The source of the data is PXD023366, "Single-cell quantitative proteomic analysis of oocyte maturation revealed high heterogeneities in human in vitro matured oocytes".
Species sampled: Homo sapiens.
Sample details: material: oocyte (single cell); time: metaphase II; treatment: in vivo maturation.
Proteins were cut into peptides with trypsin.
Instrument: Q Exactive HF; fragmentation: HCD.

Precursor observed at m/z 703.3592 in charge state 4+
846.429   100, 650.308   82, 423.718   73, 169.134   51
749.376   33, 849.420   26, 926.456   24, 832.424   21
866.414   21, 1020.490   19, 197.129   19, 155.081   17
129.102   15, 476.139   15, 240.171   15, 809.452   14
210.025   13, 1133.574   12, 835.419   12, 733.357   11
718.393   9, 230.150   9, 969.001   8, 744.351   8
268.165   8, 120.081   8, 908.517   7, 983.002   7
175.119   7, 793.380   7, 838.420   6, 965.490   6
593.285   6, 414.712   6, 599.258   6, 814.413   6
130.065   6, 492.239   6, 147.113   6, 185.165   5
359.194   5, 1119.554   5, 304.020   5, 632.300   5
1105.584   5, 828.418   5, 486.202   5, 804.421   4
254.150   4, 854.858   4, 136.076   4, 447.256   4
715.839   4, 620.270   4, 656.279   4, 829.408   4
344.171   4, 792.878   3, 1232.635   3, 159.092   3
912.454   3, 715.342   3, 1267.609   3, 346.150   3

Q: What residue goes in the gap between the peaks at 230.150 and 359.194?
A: The interval measures 129.044 and matches glutamate (E), residue mass 129.043.

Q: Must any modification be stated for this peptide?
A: Yes - carbamidomethylation on C4.

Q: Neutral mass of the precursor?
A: 2809.408 Da, which is the difference m/z − 1.00728 multiplied by 4.

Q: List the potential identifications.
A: TKEC(+57.02)TIVPSNHYGPIPGIPVGTMWR
Probability: 99%
Next best: none close

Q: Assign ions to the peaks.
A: 175.119 = y1 | 492.239 = y3 | 593.285 = y4 | 650.308 = y5 | 749.376 = y6 | 846.429 = y7 | 423.718 = y7^2 | 230.150 = b2 | 359.194 = b3 | 620.270 = b5 | 733.357 = b6 | 832.424 = b7 | 1267.609 = b11 | 715.839 = b12^2 | 744.351 = b13^2 | 792.878 = b14^2 | 849.420 = b15^2 | 926.456 = b17^2 | 983.002 = b18^2 | 344.171 = y2-NH3 | 632.300 = y5-H2O | 828.418 = y7-H2O | 829.408 = y7-NH3 | 414.712 = y7-H2O^2 | 715.342 = b6-H2O | 814.413 = b7-H2O | 912.454 = b8-NH3 | 155.081 = internal GP | 169.134 = internal VP-CO | 197.129 = internal VP | 254.150 = internal PVG | 268.165 = internal GPI | 599.258 = internal PSNHY | 656.279 = internal PSNHYG | 136.076 = imm. Y | 159.092 = imm. W | 793.380 = b14^2 iso1

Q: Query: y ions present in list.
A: y1, y3, y4, y5, y6 and y7.

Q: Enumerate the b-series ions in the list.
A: b2, b3, b5, b6, b7, b11, b12, b13, b14, b15, b17 and b18.

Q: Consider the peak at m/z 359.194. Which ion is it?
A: The ion observed at m/z 359.194 is b3. It represents the first 3 residues (TKE), charge 1+.